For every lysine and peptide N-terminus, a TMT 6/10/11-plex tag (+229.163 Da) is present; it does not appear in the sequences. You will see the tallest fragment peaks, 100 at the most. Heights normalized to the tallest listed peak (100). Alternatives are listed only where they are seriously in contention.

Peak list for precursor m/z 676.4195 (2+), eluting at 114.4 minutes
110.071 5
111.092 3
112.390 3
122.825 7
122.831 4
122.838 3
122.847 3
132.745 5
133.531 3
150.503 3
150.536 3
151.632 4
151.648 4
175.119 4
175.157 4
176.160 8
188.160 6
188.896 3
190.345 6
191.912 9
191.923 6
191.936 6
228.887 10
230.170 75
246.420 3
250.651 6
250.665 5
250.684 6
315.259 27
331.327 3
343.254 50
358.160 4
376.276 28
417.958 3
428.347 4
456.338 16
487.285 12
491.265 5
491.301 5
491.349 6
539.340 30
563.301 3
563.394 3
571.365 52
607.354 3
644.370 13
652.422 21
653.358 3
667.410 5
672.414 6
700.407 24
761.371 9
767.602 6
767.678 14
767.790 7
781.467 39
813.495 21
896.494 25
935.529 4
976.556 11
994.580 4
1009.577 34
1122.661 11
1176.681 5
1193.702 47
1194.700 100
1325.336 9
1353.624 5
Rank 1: IIDEIYK
P(correct): 99%
Chemical formula: C58[13C]8H108N10[15N]2O17
Theoretical neutral mass: 1350.8164 Da
Cleavages seen: 6 of 6
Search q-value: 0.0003
Precursor neutral mass: 1350.824 Da
Stretches of unproven order: none
Marked peaks: 230.170 whole tag, 315.259 a1, 343.254 b1, 358.160 int(IDE), 376.276 y1, 428.347 a2, 456.338 b2, 539.340 y2, 571.365 b3, 652.422 y3, 667.410 parent-H2O(2+), 672.414 a4, 700.407 b4, 781.467 y4, 813.495 b5, 896.494 y5, 976.556 b6, 1009.577 y6

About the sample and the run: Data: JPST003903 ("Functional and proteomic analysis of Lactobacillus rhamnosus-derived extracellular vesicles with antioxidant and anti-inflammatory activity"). The sample was taken from Lacticaseibacillus rhamnosus. Recorded for this sample: strain: BS-Pro-8 (KCTC 15876BP); material: bacterial vesicles (extracellular vesicles and cell-derived vesicles, pooled); method: TMT 6-plex, nano-LC C18, Orbitrap Exploris 480; tmt channels: extracellular vesicles and cell-derived vesicles. Proteins were cut into peptides with trypsin. The technique used to fragment the peptides was HCD.